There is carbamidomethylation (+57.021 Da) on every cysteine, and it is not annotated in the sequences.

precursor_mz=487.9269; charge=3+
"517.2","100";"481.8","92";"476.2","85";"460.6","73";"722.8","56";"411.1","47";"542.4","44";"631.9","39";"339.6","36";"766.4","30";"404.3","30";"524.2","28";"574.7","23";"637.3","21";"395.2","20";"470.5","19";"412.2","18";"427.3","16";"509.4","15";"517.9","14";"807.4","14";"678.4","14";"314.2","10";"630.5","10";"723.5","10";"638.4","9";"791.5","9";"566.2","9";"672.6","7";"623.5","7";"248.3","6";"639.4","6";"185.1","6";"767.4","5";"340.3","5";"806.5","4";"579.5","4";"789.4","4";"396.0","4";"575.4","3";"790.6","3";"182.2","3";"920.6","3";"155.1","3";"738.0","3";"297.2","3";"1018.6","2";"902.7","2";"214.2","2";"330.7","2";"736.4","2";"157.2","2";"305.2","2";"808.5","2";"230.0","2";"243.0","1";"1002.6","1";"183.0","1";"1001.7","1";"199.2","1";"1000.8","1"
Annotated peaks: 185.1 y1 +R(+10.01); 427.3 y3 +LE; 678.4 y5 +K(+8.01)D; 807.4 y6 +E; 404.3 y6^2; 517.2 y8^2 +II; 631.9 y10^2 +ND; 789.4 y6-H2O; 395.2 y6-H2O^2; 182.2 b2-H2O; 411.1 b4-H2O; 637.3 b6-H2O; 766.4 b7-H2O; 1018.6 b9-NH3; 509.4 b9-H2O^2; 630.5 b11-H2O^2; 314.2 y2 or b3; 460.6 y7^2 or b8^2; 524.2 b5-H2O or y4-H2O; 542.4 y4 or b5; 574.7 y9^2 or b10^2; 481.8 prec-H2O^3; 638.4 b6-H2O iso1; 808.5 y6 iso1
Ranked matches:
1. QANDIIEK(+8.01)DLER(+10.01): 99%
Modified residues: a heavy SILAC label on K8 and a heavy SILAC label on R12 | Mass error: -0.1 ppm | Matched intensity: 66% | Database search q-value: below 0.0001 | Taxon: Staphylococcus aureus | Residues whose order the peaks leave open: Q1-A2, N3-D4, K8-D9, L10-E11

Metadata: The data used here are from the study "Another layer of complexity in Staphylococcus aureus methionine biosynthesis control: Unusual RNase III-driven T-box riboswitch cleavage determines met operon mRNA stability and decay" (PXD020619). The sample material stems from Staphylococcus aureus subsp. aureus str. Newman. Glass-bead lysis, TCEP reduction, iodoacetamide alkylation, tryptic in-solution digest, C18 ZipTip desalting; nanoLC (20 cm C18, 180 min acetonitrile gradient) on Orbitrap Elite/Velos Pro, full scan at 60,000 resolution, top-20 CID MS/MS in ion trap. Sample conditions: strain: Newman; material: cells; medium: chemically defined medium without methionine; treatment: methionine addition after methionine deprivation; dose: 10 mM methionine. Peptides were generated by digestion with trypsin. Fragment masses are of low resolution, good to about 0.5 m/z.